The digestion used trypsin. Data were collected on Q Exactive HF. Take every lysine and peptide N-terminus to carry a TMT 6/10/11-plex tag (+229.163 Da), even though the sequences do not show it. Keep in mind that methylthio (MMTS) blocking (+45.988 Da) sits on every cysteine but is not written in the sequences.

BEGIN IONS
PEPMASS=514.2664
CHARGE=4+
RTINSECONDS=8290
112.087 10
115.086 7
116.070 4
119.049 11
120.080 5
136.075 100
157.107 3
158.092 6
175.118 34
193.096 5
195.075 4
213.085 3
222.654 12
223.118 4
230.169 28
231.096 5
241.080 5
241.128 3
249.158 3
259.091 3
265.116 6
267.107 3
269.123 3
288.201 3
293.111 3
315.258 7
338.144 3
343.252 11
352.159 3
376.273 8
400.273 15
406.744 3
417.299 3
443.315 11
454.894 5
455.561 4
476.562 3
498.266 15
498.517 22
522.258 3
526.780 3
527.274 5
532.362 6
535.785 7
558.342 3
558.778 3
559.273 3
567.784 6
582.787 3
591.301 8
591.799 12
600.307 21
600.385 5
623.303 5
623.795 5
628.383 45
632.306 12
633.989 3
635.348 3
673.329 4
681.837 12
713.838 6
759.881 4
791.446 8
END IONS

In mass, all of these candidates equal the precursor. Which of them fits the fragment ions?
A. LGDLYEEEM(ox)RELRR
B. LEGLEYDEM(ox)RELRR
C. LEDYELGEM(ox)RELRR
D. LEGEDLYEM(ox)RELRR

Answer A: LGDLYEEEM(ox)RELRR. b and y ions with a match: 9 for A, 3 for B, 3 for C and 3 for D.

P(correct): 0.99
Ions assigned:
| m/z | ion |
|---|---|
| 175.118 | y1+ |
| 222.654 | y3++ |
| 567.784 | y8++ |
| 632.306 | y9++ |
| 713.838 | y10++ |
| 343.252 | b1+ |
| 400.273 | b2+ |
| 628.383 | b4+ |
| 791.446 | b5+ |
| 157.107 | y1-H2O+ |
| 158.092 | y1-NH3+ |
| 535.785 | y8-CH4SO++ |
| 558.778 | y8-H2O++ |
| 559.273 | y8-NH3++ |
| 600.307 | y9-CH4SO++ |
| 623.303 | y9-H2O++ |
| 623.795 | y9-NH3++ |
| 681.837 | y10-CH4SO++ |
| 315.258 | a1+ |
| 600.385 | a4+ |
| 498.266 | parent-CH4SO++++ |
| 231.096 | internal EE-CO |
| 241.080 | internal EE-H2O |
| 259.091 | internal EE |
| 265.116 | internal YE-CO |
| 293.111 | internal YE |
| 112.087 | imm. R-NH3 |
| 136.075 | imm. Y |
| 230.169 | cleaved tag |
| 498.517 | parent-CH4SO++++ M+1 |